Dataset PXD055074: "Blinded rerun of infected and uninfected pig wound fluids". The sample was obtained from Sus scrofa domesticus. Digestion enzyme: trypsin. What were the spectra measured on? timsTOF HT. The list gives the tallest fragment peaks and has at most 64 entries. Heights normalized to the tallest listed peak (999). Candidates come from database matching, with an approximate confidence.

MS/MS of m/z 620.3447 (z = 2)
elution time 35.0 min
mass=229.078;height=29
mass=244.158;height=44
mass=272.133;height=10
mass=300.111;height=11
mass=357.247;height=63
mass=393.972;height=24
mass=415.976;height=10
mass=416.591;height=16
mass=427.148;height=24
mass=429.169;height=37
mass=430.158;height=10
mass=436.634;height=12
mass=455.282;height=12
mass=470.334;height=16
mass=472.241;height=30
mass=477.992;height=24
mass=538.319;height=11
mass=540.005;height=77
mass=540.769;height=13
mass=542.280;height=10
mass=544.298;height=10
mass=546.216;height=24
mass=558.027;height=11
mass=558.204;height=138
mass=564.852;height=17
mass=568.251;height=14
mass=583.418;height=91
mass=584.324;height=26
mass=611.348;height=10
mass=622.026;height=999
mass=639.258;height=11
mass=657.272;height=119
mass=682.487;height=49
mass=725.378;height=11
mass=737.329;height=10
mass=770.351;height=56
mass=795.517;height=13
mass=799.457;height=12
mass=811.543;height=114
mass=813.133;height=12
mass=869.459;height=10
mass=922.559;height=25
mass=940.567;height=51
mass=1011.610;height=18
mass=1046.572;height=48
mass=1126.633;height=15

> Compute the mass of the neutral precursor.
1238.675 Da [(m/z − 1.00728) × 2].

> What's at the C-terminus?
Lysine, symbol K.

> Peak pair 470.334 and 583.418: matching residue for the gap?
Spacing 113.084 -> leucine or isoleucine (L/I), residue mass 113.084.

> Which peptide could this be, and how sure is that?
- [Acetyl]-ADAEEVLILPK | firm, 99%

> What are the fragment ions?
mz,ion
558.204,b5
657.272,b6
583.418,y5
357.247,y3
770.351,b7
940.567,y8
682.487,y6
229.078,b2
922.559,y8-H2O
1011.610,y9
470.334,y4
1126.633,y10
639.258,b6-H2O
611.348,parent-H2O^2+

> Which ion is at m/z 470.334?
Peak at m/z 470.334, assigned y4: the last 4 residues (ILPK), charge 1+.

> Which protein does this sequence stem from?
H/ACA ribonucleoprotein complex subunit DKC1 (DKC1, A0A4X1T866), residues 2 to 12; number of other genes with the same peptide: 3.

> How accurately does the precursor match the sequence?
By calculation the m/z is 620.3452, which means an error of -0.8 ppm.